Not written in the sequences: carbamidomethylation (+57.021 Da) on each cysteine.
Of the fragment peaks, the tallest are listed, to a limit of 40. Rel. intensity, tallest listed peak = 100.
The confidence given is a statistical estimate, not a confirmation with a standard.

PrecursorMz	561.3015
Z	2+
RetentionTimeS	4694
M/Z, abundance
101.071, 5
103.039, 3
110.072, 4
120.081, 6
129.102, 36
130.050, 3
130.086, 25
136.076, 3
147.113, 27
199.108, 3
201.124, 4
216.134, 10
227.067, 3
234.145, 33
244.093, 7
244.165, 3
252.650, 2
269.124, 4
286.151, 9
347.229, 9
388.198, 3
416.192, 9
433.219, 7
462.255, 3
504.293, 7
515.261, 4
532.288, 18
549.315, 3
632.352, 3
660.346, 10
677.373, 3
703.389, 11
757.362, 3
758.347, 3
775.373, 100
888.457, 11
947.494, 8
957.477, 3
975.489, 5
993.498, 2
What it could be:
1. [Acetyl]-SRFVQDLSK (99%)
Modifications: acetylation on the N-terminus; Molecular formula: C49H80N14O16; Calculated monoisotopic mass: 1120.5877 Da; Precursor error: +0.7 ppm; Intensity explained: 90%; Protein: UTP--glucose-1-phosphate uridylyltransferase (Ugp2, Q91ZJ5); Protein positions: 2-10; Precursor neutral mass: 1120.588 Da
Fragment ions:
  147.113 y1
  234.145 y2
  347.229 y3
  462.255 y4
  130.050 b1
  286.151 b2
  433.219 b3
  532.288 b4
  660.346 b5
  775.373 b6
  888.457 b7
  975.489 b8
  129.102 y1-H2O
  130.086 y1-NH3
  216.134 y2-H2O
  269.124 b2-NH3
  416.192 b3-NH3
  515.261 b4-NH3
  757.362 b6-H2O
  758.347 b6-NH3
  957.477 b8-H2O
  504.293 a4
  632.352 a5
  947.494 a8
  201.124 internal LS
  244.093 internal QD
  101.071 immonium Q
  120.081 immonium F

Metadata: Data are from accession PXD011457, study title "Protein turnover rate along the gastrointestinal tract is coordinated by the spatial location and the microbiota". Species of origin: Mus musculus. Sample details: fraction: SAX fraction pH 11. Protease used: trypsin. Fragmented by HCD.